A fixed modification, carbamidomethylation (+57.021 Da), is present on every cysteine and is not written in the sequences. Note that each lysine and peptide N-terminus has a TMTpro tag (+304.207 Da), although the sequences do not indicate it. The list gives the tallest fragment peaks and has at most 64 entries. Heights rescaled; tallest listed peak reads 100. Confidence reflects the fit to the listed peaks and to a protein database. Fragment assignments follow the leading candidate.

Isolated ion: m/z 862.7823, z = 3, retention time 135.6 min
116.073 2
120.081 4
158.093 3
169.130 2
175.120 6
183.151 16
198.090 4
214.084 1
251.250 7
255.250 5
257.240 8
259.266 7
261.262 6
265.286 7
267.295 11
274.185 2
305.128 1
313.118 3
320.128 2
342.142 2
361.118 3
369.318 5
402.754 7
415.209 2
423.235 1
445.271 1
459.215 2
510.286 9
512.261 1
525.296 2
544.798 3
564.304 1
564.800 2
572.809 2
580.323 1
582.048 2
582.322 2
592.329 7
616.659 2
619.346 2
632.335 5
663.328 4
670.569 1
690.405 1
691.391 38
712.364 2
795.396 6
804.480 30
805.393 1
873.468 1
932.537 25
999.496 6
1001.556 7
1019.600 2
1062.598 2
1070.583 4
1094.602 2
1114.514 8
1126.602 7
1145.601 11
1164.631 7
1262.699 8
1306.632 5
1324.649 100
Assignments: 175.120: y1 +R; 274.185: y2 +V; 632.335: y5 +TQE; 795.396: y6 +Y; 999.496: y8 +GF; 1114.514: y9 +D; 1324.649: y11 +PI; 712.364: y12^2 +V; 592.329: b3 +ASE; 691.391: b4 +V; 804.480: b5 +L; 932.537: b6 +Q; 1262.699: b10; 158.093: y1-NH3; 1306.632: y11-H2O; 445.271: b2-H2O; 1001.556: b7-H2O; 1145.601: b9-H2O; 120.081: Imm-F
Putative peptide: ASEVLQSSGVPIDGFYTQEVR, probability 0.99
Modifications: only the fixed ones | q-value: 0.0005 | Protein: Nucleoside-triphosphatase C1orf57 (Ntpcr, G3GWZ6) | Residues: 22-42 | Organism: Cricetulus griseus | Precursor neutral mass: 2585.325 Da

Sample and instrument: Taxon: Cricetulus griseus. The sample: run type: fraction series; strain: CHO-K1 GS; material: cells; extract: tryptic peptides, high pH reversed-phase fraction; fraction: fraction 2. The peptides come from proteins digested with trypsin. The instrument in this experiment was timsTOF Pro.